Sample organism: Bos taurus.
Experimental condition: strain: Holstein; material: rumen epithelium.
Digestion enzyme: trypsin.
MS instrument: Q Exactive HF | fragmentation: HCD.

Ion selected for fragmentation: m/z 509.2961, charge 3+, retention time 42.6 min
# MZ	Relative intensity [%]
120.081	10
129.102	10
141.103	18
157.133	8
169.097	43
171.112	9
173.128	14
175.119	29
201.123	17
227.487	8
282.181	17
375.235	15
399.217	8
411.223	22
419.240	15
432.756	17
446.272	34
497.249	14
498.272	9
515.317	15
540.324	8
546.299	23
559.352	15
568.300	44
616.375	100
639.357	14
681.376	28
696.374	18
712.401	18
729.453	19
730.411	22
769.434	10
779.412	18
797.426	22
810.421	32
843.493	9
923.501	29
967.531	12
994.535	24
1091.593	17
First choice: SRPGGLAGTLGLALSR (99%)
Modifications: none
Precursor error: -4.7 ppm
Intensity explained: 36%
Source protein: Sad1 and UNC84 domain containing 1 (SUN1, A0AAA9TPL0)
Position in protein: 312-327
Assignments: 175.12 (y1+), 375.24 (y3+), 399.22 (b9++), 446.27 (y4+), 559.35 (y5+), 616.38 (y6+), 639.36 (b7+), 696.37 (b8+), 769.43 (a9+), 779.41 (b9-H2O+), 797.43 (b9+), 967.53 (b11+)